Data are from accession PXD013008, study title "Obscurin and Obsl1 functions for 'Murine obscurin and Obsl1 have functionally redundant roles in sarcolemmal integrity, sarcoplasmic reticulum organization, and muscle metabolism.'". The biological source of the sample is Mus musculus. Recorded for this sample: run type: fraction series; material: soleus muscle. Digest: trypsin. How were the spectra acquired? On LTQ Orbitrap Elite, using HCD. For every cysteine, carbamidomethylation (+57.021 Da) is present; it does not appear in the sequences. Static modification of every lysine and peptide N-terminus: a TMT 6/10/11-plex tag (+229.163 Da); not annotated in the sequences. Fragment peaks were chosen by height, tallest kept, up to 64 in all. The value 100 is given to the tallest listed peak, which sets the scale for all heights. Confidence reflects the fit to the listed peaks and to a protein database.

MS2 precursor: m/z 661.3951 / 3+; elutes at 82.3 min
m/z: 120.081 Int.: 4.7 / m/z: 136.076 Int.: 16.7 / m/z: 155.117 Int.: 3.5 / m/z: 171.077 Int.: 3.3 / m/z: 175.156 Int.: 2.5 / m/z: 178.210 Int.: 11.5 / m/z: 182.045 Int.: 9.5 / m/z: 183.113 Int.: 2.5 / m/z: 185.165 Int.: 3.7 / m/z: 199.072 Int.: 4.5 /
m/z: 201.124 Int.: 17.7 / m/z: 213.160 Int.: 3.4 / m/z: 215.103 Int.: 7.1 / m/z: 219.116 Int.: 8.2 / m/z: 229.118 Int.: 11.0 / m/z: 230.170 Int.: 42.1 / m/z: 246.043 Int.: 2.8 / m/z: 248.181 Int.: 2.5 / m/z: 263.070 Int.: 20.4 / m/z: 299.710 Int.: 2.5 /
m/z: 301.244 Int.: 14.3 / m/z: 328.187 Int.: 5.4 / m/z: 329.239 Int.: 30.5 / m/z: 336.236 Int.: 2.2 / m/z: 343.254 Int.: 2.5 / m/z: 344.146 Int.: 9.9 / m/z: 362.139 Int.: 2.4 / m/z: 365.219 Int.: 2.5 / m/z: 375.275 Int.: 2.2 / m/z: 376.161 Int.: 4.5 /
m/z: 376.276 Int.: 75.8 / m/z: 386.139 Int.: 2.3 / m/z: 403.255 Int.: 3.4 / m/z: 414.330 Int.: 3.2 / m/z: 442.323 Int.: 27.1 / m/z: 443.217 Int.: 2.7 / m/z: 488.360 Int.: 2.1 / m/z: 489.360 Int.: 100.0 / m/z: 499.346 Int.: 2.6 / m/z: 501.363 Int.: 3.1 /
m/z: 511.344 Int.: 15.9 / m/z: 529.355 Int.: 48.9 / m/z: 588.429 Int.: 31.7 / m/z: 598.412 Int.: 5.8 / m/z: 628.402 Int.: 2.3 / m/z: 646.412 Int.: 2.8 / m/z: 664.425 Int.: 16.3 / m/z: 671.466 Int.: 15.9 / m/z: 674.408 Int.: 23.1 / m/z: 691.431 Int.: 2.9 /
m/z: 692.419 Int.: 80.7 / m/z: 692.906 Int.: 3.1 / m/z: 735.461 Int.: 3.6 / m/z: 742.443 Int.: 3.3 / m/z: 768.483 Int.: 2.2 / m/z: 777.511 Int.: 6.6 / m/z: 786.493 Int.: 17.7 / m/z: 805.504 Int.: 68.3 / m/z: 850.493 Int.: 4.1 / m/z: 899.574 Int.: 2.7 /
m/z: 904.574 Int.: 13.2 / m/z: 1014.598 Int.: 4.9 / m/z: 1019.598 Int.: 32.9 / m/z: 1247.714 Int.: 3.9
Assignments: 136.08 [immonium Y], 183.11 [int IS-H2O], 185.17 [int LV-CO], 201.12 [int IS], 213.16 [int LV], 215.10 [int VD], 229.12 [int DL], 230.17 [cleaved tag], 263.07 [int DM(+15.99)], 301.24 [a1], 328.19 [int LVD], 329.24 [b1], 344.15 [int DLD], 362.14 [int DM(+15.99)V], 376.28 [y1], 414.33 [a2], 442.32 [b2], 443.22 [int VDLD], 489.36 [y2], 501.36 [a3], 511.34 [b3-H2O], 529.36 [b3], 588.43 [y3], 664.43 [a4], 671.47 [y4-CH4SO], 674.41 [b4-H2O], 692.42 [b4], 735.46 [y4], 777.51 [a5], 786.49 [y5-CH4SO], 805.50 [b5], 850.49 [y5], 899.57 [y6-CH4SO], 904.57 [b6], 1014.60 [y7-CH4SO], 1019.60 [b7], 1247.71 [b9]
Hits:
1. VISYLVDLDM(+15.99)VLK	secure
PTMs: oxidation on M10; Formula: C86[13C]8H158N16[15N]2O25S; Theoretical neutral mass: 1981.1575 Da; Mass error: +3.0 ppm; Matched intensity: 89%; Bond coverage: 12 of 12; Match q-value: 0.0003; Protein match: Aldehyde dehydrogenase, mitochondrial (Aldh2, P47738); Residues: 134-146; Observed mass: 1981.163 Da; Peptide ends: one end was not made by the enzyme